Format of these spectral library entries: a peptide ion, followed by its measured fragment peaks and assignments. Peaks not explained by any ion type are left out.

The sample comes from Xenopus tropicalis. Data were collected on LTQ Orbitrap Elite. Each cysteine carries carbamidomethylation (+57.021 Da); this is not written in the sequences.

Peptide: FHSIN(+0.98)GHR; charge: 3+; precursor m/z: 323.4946
* 86.097 = 45% <imm(L/I)>
* 110.072 = 100% <imm(H)>
* 112.087 = 15% <imm(R-NH3)>
* 120.081 = 80% <imm(F)>
* 156.593 = 21% <y2++>
* 158.093 = 6% <y1-NH3>
* 175.119 = 51% <y1>
* 185.103 = 24% <y3++>
* 195.088 = 7% <int. GH>
* 225.098 = 15% <int. HS>
* 234.104 = 3% <y4-NH3++>
* 242.616 = 15% <y4++>
* 257.140 = 11% <a2>
* 274.472 = 11% <y7+++>
* 285.135 = 37% <b2>
* 312.179 = 11% <y2>
* 338.183 = 5% <int. HSI>
* 354.156 = 8% <b3-H2O>
* 369.199 = 42% <y3>
* 372.166 = 9% <b3>
* 453.208 = 5% <int. HSIN(+0.98)>
* 466.213 = 7% <y4-H2O>
* 467.196 = 9% <y4-NH3>
* 484.226 = 62% <y4>
* 597.310 = 5% <y5>
* 684.340 = 6% <y6>
Reliability: confident, 99%

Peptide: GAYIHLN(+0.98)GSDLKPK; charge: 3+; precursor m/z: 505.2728
* 110.071 = 71% <imm(H)>
* 129.066 = 32% <b2>
* 129.102 = 90% <y1-H2O>
* 130.086 = 23% <y1-NH3>
* 136.075 = 97% <imm(Y)>
* 147.112 = 42% <y1>
* 223.155 = 18% <int. IH-CO>
* 226.155 = 23% <y2-H2O>
* 242.186 = 7% <int. LK>
* 243.175 = 9% <y4++>
* 244.165 = 100% <y2>
* 251.150 = 47% <int. IH>
* 292.129 = 9% <b3>
* 364.232 = 11% <int. IHL>
* 366.176 = 10% <int. HLN(+0.98)>
* 372.261 = 13% <y3>
* 414.213 = 45% <b8++>
* 485.345 = 18% <y4>
* 527.296 = 8% <int. YIHL>
* 555.302 = 28% <y10++>
* 600.366 = 8% <y5>
* 684.360 = 34% <b13++>
* 693.363 = 7% <y12++>
* 744.423 = 13% <y7>
* 859.452 = 26% <y8>
* 972.539 = 22% <y9>
* 973.528 = 11% <y9 isotope>
Reliability: confident, 99%

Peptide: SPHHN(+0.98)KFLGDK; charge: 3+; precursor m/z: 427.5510
* 110.071 = 83% <imm(H)>
* 120.081 = 31% <imm(F)>
* 129.102 = 100% <y1-H2O>
* 130.086 = 30% <y1-NH3>
* 147.112 = 38% <y1>
* 157.097 = 23% <a2>
* 185.091 = 18% <b2>
* 207.123 = 3% <int. PH-CO>
* 221.103 = 3% <b4-H2O++>
* 233.164 = 12% <int. FL-CO>
* 235.118 = 19% <int. PH>
* 244.128 = 8% <y2-H2O>
* 247.130 = 7% <int. HH-CO>
* 253.093 = 11% <int. HN(+0.98)>
* 261.159 = 7% <int. FL>
* 262.139 = 9% <y2>
* 275.124 = 39% <int. HH>
* 304.139 = 21% <b3-H2O>
* 319.161 = 53% <y3>
* 322.149 = 9% <b3>
* 354.207 = 8% <y6++>
* 381.188 = 4% <int. HN(+0.98)K>
* 389.250 = 4% <int. KFL>
* 390.151 = 8% <int. HHN(+0.98)>
* 432.244 = 40% <y4>
* 459.208 = 3% <b4>
* 471.240 = 9% <y8-H2O++>
* 480.248 = 13% <y8++>
* 487.204 = 3% <int. PHHN(+0.98)>
* 548.778 = 9% <y9++>
* 561.302 = 9% <y5-H2O>
* 579.312 = 47% <y5>
* 707.407 = 27% <y6>
* 822.427 = 11% <y7>
* 959.487 = 7% <y8>
Reliability: confident, 99%